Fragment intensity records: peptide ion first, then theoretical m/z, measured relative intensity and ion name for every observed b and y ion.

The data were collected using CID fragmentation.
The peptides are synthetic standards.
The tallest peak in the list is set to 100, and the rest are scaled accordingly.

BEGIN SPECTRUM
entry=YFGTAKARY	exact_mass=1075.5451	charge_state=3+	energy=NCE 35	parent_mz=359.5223
# mz,Relative,annotation
182.081,1,y1
205.113,1,y3^2
269.161,1,y4^2
311.139,10,b2
334.674,1,b6^2
338.182,1,y2
355.203,1,y6^2
368.160,1,b3
370.192,1,b7^2
383.714,100,y7^2
409.219,3,y3
448.243,4,b8^2
457.248,55,y8^2
469.208,1,b4
537.314,1,y4
540.245,1,b5
608.352,1,y5
668.340,1,b6
709.399,1,y6
766.421,1,y7
END SPECTRUM

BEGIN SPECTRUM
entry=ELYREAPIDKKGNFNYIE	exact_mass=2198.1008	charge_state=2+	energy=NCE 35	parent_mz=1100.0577
# mz,Relative,annotation
406.197,1,b3
424.208,1,y3
538.251,1,y4
544.275,2,b9^2
562.298,7,b4
608.322,1,b10^2
614.304,1,y10^2
670.846,1,y11^2
672.370,3,b11^2
685.319,1,y5
691.341,13,b5
700.880,1,b12^2
719.372,1,y12^2
754.891,1,y13^2
757.902,2,b13^2
762.378,30,b6
799.362,1,y6
819.412,1,y14^2
831.436,7,b14^2
856.384,4,y7
859.431,1,b7
888.457,12,b15^2
897.463,3,y15^2
969.989,34,b16^2
972.515,21,b8
978.994,4,y16^2
984.479,24,y8
1026.531,100,b17^2
1035.536,22,y17^2
1087.542,78,b9
1112.573,71,y9
1215.637,20,b10
1227.600,10,y10
1340.684,1,y11
1343.732,35,b11
1400.753,4,b12
1437.737,18,y12
1508.774,8,y13
1514.796,5,b13
1637.817,2,y14
1661.865,3,b14
1775.907,1,b15
1793.918,1,y15
1938.971,1,b16
1956.981,1,y16
END SPECTRUM

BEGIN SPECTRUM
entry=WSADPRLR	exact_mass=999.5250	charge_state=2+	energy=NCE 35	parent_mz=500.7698
# mz,Relative,annotation
175.119,4,y1
271.182,100,y4^2
274.119,7,b2
288.203,3,y2
328.696,1,y5^2
345.156,1,b3
357.172,1,b6^2
364.214,3,y6^2
407.730,4,y7^2
413.714,1,b7^2
444.304,3,y3
460.183,37,b4
541.357,69,y4
557.235,1,b5
656.384,1,y5
713.337,1,b6
727.421,2,y6
814.453,1,y7
826.421,3,b7
END SPECTRUM

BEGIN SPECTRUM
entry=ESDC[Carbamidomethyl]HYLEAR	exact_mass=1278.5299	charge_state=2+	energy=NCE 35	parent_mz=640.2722
# mz,Relative,annotation
217.082,5,b2
246.156,74,y2
315.103,6,b5^2
326.177,4,y5^2
332.109,9,b3
375.199,44,y3
394.706,21,y6^2
396.634,5,b6^2
453.177,7,b7^2
474.721,88,y7^2
488.283,96,y4
492.139,14,b4
532.235,81,y8^2
553.216,25,b9^2
575.751,94,y9^2
629.198,42,b5
651.346,100,y5
788.405,66,y6
792.262,40,b6
905.346,28,b7
948.436,19,y7
1034.388,56,b8
1063.463,12,y8
1105.426,23,b9
1150.495,3,y9
END SPECTRUM

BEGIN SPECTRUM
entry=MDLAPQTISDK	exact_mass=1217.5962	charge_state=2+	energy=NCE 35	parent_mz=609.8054
# mz,Relative,annotation
247.075,9,b2
262.140,1,y2
282.155,1,y5^2
346.185,1,y6^2
349.172,6,y3
360.159,24,b3
394.711,5,y7^2
430.230,1,y8^2
431.196,24,b4
462.256,2,y4
486.772,4,y9^2
528.249,1,b5
544.285,1,y10^2
563.304,2,y5
656.307,1,b6
691.362,1,y6
757.355,1,b7
788.415,100,y7
859.452,19,y8
870.439,4,b8
957.471,1,b9
972.536,12,y9
1072.498,1,b10
1087.563,4,y10
END SPECTRUM

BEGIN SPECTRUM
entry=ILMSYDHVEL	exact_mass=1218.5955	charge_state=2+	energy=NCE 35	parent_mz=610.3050
# mz,Relative,annotation
227.175,17,b2
261.145,3,y2
358.216,3,b3
360.213,3,y3
388.185,1,y6^2
431.701,7,y7^2
445.248,5,b4
480.236,8,b8^2
497.221,22,y8^2
497.272,22,y4
544.758,100,b9^2
723.338,2,b6
775.362,6,y6
860.397,2,b7
862.394,22,y7
959.466,13,b8
993.435,39,y8
1088.508,14,b9
1106.519,3,y9
END SPECTRUM

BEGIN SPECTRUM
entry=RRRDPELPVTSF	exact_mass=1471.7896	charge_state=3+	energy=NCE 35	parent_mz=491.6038
# mz,Relative,annotation
157.108,1,b2^2
166.086,28,y1
235.159,10,b3^2
253.118,34,y2
292.672,24,b4^2
313.210,7,b2
341.199,16,b5^2
354.166,7,y3
405.720,12,b6^2
453.234,1,y4
462.262,19,b7^2
469.311,8,b3
510.789,3,b8^2
550.287,6,y5
560.323,100,b9^2
584.338,7,b4
610.847,26,b10^2
654.363,56,b11^2
658.852,1,y11^2
663.371,14,y6
681.390,1,b5
792.414,1,y7
810.433,1,b6
889.467,12,y8
923.517,1,b7
1004.494,1,y9
1020.570,1,b8
1119.638,1,b9
1160.595,1,y10
END SPECTRUM

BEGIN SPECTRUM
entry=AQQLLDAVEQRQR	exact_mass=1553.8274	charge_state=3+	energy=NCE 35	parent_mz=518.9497
# mz,Relative,annotation
175.119,1,y1
200.103,7,b2
230.143,1,y3^2
294.172,1,y4^2
303.178,1,y2
328.162,3,b3
358.694,1,y5^2
408.228,1,y6^2
441.246,2,b4
443.746,3,y7^2
459.279,1,y3
501.260,7,y8^2
554.330,1,b5
587.337,1,y4
614.344,23,y10^2
626.836,1,b11^2
678.373,100,y11^2
716.380,1,y5
740.394,1,b7
742.402,1,y12^2
815.448,1,y6
839.462,1,b8
886.485,1,y7
968.505,1,b9
1001.512,1,y8
1096.563,1,b10
END SPECTRUM

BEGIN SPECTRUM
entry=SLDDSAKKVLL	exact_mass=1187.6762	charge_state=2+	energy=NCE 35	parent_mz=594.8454
# mz,Relative,annotation
201.123,14,b2
245.186,16,y2
316.150,10,b3
336.244,1,y6^2
344.254,3,y3
379.760,8,y7^2
423.222,1,b8^2
431.177,9,b4
437.274,28,y8^2
472.349,25,y4
472.756,25,b9^2
494.787,52,y9^2
518.209,4,b5
529.298,100,b10^2
551.329,7,y10^2
589.246,1,b6
600.444,5,y5
671.481,8,y6
717.341,6,b7
758.513,21,y7
845.436,16,b8
873.540,10,y8
944.505,36,b9
988.567,19,y9
1057.589,4,b10
END SPECTRUM